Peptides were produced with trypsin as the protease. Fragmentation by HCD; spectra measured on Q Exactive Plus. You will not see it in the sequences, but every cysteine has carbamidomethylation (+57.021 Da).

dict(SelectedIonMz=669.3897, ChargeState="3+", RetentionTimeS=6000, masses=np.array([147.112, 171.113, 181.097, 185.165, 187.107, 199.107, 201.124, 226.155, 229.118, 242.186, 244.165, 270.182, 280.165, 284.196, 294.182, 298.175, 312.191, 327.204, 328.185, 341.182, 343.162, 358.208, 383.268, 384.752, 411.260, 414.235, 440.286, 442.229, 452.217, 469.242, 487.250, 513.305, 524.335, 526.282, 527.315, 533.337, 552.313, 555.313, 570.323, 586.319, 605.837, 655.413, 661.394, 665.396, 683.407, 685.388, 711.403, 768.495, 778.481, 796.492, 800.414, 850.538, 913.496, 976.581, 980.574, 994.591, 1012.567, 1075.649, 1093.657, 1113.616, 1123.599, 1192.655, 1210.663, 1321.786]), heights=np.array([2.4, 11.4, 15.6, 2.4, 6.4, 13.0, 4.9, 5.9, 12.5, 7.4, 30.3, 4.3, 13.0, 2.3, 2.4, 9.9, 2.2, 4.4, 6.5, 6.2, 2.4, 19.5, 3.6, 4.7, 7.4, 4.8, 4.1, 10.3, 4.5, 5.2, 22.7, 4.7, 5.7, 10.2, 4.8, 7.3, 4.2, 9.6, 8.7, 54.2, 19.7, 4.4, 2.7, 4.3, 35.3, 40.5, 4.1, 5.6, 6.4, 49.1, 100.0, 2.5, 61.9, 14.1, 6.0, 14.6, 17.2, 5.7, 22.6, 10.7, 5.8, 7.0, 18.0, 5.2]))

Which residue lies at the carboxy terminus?
Lysine, symbol K.

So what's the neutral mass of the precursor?
2005.147 Da, calculated as (m/z − 1.00728) × 3.

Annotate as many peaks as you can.
147.11 y1; 171.11 internal GL; 199.11 b4-NH3^2; 201.12 internal TV; 226.16 y2-H2O; 229.12 internal LD; 242.19 b2; 244.17 y2; 270.18 internal VGL; 280.17 internal PTV-H2O; 284.20 internal GLL; 294.18 internal LPT-H2O; 298.18 internal PTV; 312.19 internal LPT; 327.20 internal GVGL; 328.19 internal VLD; 341.18 y3-NH3; 343.16 internal VEN; 358.21 y3; 411.26 internal LPTV; 414.24 b4; 442.23 internal VVEN; 469.24 y4-H2O; 487.25 y4; 513.31 b5; 552.31 b6-H2O; 570.32 b6; 586.32 y5; 605.84 y11^2; 655.41 a7; 661.39 b13^2; 665.40 b7-H2O; 683.41 b7; 685.39 y6; 768.50 a8; 778.48 b8-H2O; 796.49 b8; 800.41 y7; 913.50 y8; 976.58 b10-H2O; 994.59 b10; 1012.57 y9; 1075.65 b11-H2O; 1093.66 b11; 1113.62 y10; 1192.66 y11-H2O; 1210.66 y11

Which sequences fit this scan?
1) LKDGVGLLPTVLDVVENPK - 0.99

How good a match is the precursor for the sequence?
Since the calculated m/z is 669.3893, the error works out to +0.7 ppm.

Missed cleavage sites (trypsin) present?
Number missed: 1, directly after K2.

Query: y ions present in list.
y1, y2, y3, y4, y5, y6, y7, y8, y9, y10 and y11.

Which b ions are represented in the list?
b2, b4, b5, b6, b7, b8, b10, b11 and b13.